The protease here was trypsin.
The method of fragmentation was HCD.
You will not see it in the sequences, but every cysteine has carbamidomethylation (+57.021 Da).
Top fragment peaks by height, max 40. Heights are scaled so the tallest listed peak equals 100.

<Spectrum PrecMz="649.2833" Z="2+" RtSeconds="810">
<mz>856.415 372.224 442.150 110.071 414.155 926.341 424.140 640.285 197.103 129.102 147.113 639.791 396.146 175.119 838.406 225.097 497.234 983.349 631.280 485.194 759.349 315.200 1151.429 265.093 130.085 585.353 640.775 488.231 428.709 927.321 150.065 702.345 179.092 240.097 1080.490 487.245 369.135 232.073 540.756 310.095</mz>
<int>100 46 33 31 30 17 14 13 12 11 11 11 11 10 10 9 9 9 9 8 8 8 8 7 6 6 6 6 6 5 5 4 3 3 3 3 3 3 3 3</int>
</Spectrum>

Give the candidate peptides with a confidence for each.
GCSHPGGSADGPAK [confident, 99%]

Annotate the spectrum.
110.071 imm H | 129.102 y1-H2O | 130.085 y1-NH3 | 147.113 y1 | 197.103 internal SH-CO | 225.097 internal SH | 315.200 y3 | 372.224 y4 | 414.155 a4 | 424.140 b4-H2O | 428.709 y10²⁺ | 442.150 b4 | 485.194 internal PGGSAD | 487.245 y5 | 488.231 y11-H2O²⁺ | 497.234 y11²⁺ | 540.756 y12²⁺ | 640.285 precursor-H2O²⁺ | 640.775 precursor-NH3²⁺ | 702.345 y8 | 759.349 y9 | 838.406 y10-H2O | 856.415 y10 | 926.341 b10 | 983.349 b11 | 1080.490 y12